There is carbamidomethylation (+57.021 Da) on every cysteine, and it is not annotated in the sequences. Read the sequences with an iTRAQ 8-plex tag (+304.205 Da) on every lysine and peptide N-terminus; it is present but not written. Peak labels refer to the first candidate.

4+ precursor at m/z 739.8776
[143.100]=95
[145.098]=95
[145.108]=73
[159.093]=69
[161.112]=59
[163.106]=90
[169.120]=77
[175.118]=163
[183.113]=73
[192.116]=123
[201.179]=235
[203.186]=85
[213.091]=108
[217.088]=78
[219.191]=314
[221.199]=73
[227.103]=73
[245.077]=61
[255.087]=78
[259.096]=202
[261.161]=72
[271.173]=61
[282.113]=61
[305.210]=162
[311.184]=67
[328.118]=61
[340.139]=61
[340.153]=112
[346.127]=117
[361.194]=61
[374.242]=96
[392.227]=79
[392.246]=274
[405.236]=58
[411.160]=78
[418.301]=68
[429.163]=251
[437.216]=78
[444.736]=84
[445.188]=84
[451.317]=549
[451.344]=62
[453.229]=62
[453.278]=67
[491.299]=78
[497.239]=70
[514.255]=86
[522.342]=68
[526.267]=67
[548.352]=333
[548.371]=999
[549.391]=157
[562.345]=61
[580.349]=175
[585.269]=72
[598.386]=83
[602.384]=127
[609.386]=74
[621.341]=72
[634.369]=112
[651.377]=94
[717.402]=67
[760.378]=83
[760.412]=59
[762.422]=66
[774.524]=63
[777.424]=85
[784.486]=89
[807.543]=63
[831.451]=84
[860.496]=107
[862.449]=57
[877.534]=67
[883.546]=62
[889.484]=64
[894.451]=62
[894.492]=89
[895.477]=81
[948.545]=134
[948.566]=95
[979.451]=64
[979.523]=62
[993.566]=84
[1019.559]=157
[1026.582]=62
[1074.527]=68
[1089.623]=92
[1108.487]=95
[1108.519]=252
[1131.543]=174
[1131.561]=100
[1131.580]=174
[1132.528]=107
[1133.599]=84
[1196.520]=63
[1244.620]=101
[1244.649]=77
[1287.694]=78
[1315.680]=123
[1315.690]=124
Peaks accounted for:
451.317 y1
580.349 y2
894.492 y5
993.566 y6
491.299 b1
777.424 b4
1108.519 b7
562.345 y2-18
634.369 y3-17
762.422 y4-18
760.378 b4-17
159.093 immonium W
Likeliest peptide: WGTQSDEIAQVTDEVVNEAEK
Match confidence: moderate

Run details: The sample analysed here came from Arachis hypogaea. Experimental condition: run type: fraction series; material: shell; extract: high-pH reversed-phase peptide fraction; itraq channels: mixed treatment conditions. Proteins were cut into peptides with trypsin. Measurements were performed with TripleTOF 5600 as the instrument.